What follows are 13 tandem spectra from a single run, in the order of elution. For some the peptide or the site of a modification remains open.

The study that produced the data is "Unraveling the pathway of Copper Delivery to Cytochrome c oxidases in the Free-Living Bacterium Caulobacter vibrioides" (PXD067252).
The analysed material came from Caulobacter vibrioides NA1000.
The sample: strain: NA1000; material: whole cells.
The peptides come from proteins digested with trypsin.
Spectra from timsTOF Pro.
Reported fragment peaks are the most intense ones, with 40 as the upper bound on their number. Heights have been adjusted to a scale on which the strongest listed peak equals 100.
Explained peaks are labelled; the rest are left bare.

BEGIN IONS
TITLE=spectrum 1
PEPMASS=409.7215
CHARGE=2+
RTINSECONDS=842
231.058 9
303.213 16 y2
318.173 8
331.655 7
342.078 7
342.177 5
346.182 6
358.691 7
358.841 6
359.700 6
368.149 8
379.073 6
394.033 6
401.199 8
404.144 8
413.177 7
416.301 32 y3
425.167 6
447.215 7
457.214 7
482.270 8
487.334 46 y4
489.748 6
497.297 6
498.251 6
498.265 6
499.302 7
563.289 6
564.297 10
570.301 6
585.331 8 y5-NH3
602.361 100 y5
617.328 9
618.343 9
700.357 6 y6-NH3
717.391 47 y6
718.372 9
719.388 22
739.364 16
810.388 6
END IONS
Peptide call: TDDAIKR
Certainty: 0.99

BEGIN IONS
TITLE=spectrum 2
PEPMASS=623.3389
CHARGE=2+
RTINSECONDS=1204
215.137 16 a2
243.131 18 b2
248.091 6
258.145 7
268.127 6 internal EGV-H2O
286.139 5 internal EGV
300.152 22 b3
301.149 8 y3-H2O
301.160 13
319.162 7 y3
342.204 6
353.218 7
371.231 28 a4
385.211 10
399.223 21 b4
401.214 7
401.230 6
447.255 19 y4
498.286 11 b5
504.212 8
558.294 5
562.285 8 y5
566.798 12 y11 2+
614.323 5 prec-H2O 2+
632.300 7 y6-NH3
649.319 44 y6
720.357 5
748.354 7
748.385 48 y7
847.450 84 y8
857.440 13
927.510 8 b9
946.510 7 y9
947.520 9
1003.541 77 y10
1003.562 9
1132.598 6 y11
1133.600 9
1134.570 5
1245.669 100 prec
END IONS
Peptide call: LEGVVVSDKGDK
Certainty: 0.99

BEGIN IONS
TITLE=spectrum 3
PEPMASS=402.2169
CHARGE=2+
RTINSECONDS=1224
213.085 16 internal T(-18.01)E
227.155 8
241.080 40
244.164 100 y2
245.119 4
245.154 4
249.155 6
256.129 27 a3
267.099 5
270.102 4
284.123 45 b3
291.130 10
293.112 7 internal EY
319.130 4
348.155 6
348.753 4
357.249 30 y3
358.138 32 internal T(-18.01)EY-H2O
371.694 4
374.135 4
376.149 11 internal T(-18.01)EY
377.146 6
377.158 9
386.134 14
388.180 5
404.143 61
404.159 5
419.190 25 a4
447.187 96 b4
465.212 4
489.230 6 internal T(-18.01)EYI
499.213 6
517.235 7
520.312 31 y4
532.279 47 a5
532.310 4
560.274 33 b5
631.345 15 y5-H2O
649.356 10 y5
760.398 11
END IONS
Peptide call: AT(-18.01)EYIPK
Certainty: 0.80
Alternatives: another sequence or form (0.20)

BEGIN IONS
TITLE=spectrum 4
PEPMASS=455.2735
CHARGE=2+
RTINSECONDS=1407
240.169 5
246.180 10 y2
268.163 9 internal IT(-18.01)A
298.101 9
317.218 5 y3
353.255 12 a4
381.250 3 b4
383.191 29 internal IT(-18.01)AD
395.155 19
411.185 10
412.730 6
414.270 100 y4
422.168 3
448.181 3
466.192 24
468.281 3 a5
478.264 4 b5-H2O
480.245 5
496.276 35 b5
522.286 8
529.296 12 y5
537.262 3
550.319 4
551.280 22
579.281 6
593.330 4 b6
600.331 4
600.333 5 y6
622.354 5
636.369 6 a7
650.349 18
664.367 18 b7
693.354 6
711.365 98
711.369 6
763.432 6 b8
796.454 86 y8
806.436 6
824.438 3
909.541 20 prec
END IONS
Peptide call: IIT(-18.01)ADPAVK
Certainty: 0.90

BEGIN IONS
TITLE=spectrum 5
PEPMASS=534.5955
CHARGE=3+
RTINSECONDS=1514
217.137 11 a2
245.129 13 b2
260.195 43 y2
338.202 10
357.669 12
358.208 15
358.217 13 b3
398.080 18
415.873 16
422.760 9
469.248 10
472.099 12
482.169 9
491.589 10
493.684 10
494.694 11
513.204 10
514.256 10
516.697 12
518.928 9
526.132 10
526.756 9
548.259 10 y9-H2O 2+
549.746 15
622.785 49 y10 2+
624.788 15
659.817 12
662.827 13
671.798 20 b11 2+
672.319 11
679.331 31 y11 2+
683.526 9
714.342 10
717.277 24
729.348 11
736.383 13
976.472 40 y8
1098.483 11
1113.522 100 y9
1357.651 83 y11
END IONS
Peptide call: MLLMHSNN(+0.98)REDIK
Certainty: 0.50
Alternatives: MLLMHSN(+0.98)NREDIK (0.25); another sequence or form (0.25)
Too few site-determining ions to place the modification firmly.

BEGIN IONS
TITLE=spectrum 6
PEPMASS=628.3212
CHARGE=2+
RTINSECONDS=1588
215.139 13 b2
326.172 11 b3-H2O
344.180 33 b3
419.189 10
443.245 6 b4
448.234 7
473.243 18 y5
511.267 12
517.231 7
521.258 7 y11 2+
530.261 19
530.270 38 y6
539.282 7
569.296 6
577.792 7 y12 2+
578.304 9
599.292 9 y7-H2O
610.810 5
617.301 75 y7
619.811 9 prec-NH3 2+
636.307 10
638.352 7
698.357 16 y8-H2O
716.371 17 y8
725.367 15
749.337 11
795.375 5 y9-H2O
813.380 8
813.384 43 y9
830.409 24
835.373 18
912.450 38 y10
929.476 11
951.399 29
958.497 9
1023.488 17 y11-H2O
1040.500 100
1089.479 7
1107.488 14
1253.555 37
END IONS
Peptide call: TLEVN(-17.03)VSGPGSGR
Certainty: 0.40
Alternatives: another sequence or form (0.60)

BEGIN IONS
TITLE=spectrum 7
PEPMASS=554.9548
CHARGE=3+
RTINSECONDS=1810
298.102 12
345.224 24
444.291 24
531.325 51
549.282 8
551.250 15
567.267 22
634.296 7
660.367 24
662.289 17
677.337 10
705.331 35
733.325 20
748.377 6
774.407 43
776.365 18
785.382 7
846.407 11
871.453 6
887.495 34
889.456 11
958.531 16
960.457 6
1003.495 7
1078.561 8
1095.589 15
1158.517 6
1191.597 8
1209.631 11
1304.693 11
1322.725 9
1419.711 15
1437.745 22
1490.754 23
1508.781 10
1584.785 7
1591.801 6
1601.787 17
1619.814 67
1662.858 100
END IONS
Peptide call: unassigned

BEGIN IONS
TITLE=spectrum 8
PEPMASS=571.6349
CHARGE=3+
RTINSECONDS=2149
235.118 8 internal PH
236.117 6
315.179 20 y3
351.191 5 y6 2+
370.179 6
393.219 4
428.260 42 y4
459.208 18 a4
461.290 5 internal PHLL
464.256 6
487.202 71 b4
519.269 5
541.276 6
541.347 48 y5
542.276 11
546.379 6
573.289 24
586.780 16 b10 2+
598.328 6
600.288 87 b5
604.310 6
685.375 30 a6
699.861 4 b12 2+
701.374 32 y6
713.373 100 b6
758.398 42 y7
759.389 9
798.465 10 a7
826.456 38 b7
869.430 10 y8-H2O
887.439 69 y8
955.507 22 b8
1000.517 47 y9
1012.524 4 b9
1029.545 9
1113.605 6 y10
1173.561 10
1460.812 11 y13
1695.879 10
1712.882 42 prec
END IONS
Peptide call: HDPHLLIEGC(+57.02)LIAS(-18.01)R
Certainty: 0.85
Alternatives: another sequence or form (0.15)

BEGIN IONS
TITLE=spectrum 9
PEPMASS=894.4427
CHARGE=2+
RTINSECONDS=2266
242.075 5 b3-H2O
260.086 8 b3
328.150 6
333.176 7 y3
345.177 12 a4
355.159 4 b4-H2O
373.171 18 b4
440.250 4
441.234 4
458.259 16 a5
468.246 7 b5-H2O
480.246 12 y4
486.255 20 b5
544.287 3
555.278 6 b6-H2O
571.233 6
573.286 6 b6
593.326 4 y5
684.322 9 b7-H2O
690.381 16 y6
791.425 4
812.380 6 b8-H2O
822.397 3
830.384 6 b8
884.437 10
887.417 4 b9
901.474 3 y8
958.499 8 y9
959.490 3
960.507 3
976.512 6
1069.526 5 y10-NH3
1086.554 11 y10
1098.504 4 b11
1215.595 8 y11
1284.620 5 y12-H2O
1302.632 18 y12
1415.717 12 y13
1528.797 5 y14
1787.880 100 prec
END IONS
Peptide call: GSDLLSEQGQT(-18.01)PLFDAK
Certainty: 0.65
Alternatives: another sequence or form (0.35)

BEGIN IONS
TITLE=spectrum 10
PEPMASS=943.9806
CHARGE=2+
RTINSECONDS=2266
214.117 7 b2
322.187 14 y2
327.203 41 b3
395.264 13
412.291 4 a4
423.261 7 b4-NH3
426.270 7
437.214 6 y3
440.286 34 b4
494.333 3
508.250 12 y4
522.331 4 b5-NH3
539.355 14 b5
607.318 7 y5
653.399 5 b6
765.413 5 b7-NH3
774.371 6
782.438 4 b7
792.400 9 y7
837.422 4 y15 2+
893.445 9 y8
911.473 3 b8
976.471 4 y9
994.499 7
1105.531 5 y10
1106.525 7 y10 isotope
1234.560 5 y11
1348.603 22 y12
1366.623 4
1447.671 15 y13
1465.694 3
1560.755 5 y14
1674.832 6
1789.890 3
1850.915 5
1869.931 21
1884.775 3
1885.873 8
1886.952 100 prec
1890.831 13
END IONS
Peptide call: VNLIVNEET(-18.01)TGQVADFR
Certainty: 0.65
Alternatives: VNLIVNEE(-18.01)TTGQVADFR (0.25)
Too few site-determining ions to place the modification firmly.

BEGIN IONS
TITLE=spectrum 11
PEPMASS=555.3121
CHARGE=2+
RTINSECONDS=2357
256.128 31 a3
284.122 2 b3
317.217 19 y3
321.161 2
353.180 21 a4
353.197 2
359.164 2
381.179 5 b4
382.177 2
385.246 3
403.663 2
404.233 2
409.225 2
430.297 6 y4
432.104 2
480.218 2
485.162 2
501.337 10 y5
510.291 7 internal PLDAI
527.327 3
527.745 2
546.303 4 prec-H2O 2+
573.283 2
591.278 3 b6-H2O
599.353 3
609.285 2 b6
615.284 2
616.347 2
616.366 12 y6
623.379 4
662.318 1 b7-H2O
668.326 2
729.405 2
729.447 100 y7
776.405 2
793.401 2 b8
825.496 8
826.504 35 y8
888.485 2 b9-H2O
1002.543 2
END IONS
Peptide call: SN(-17.03)VPLDAILGK
Certainty: 0.70
Alternatives: another sequence or form (0.30)

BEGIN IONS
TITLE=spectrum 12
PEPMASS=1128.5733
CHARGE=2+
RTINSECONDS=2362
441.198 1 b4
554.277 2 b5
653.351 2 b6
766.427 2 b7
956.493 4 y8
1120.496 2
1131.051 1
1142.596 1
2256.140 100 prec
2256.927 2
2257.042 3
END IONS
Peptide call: PDEVIVLPAHNDPFEGLHTR
Certainty: 0.90

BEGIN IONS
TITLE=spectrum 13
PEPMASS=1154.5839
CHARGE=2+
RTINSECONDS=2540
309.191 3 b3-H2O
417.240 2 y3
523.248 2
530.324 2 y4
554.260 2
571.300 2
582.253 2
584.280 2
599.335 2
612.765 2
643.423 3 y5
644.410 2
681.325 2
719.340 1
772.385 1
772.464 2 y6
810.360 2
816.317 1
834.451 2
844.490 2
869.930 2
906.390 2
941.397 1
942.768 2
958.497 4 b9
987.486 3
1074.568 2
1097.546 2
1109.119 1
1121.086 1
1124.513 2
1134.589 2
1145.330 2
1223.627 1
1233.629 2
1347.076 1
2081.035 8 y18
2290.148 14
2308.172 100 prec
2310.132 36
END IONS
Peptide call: QVVSSSEQLQSYQ(+0.98)AEIIELR
Certainty: 0.20
Alternatives: QVVSSSEQLQ(+0.98)SYQAEIIELR (0.15); another sequence or form (0.65)
Too few site-determining ions to place the modification firmly.